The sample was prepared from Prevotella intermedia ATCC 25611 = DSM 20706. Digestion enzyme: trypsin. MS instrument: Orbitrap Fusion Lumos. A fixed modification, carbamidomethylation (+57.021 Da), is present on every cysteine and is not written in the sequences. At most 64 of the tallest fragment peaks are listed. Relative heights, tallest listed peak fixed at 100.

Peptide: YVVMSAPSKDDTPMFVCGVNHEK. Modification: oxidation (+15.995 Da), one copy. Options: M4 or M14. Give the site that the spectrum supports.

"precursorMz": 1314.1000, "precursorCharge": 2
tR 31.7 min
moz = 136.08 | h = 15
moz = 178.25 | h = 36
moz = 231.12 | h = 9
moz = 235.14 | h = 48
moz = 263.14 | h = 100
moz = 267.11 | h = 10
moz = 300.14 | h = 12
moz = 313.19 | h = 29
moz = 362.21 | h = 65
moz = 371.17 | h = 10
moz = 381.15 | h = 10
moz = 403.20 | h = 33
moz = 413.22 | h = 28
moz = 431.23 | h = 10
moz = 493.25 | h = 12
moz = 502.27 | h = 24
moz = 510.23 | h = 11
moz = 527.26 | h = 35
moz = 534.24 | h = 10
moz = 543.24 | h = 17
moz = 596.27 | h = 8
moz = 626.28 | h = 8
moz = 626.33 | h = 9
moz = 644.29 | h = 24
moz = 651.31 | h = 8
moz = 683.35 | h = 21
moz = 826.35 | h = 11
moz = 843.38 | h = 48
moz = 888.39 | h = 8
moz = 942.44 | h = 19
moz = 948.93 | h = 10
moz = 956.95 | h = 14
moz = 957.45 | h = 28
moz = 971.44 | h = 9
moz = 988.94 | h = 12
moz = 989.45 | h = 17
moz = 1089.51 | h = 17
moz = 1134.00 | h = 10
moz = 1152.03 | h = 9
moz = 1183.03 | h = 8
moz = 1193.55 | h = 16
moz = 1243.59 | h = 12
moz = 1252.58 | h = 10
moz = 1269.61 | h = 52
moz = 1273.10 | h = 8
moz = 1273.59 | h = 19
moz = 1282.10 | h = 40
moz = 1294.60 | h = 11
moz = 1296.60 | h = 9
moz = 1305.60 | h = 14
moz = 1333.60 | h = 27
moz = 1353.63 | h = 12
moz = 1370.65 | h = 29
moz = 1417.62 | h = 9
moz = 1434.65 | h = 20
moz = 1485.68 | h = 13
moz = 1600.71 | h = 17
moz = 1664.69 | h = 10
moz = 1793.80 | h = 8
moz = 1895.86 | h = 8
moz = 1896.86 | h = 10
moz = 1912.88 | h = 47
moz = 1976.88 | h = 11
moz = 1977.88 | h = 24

The site is M14, and the peptide is written YVVMSAPSKDDTPM[Oxidation]FVCGVNHEK. M14 fits b11 at 1193.55, y11 at 1333.60 and y12 at 1434.65; the alternative, M4, fails to.

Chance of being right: 0.99
Interpreted peaks: 136.08 = Y immonium, 231.12 = int. VM, 235.14 = a2, 263.14 = b2, 267.11 = int. HE, 313.19 = int. PSK, 362.21 = b3, 381.15 = int. NHE, 413.22 = y3, 493.25 = b4, 510.23 = y4-NH3, 527.26 = y4, 543.24 = int. PSKDD, 626.33 = y5, 644.29 = int. PSKDDT, 651.31 = b6, 683.35 = y6, 826.35 = y7-NH3, 843.38 = y7, 888.39 = y15-NH3 2+, 942.44 = y8, 956.95 = y17-CH4SO 2+, 957.45 = y17-CH4SO 2+ iso1, 988.94 = y17 2+, 989.45 = y17 2+ iso1, 1089.51 = y9, 1183.03 = y21 2+, 1193.55 = b11, 1269.61 = y11-CH4SO, 1282.10 = p-CH4SO 2+, 1294.60 = b12, 1305.60 = p-NH3 2+, 1333.60 = y11, 1370.65 = y12-CH4SO, 1417.62 = y12-NH3, 1434.65 = y12, 1485.68 = y13-CH4SO, 1600.71 = y14-CH4SO, 1664.69 = y14, 1912.88 = y17-CH4SO, 1976.88 = y17, 1977.88 = y17 iso1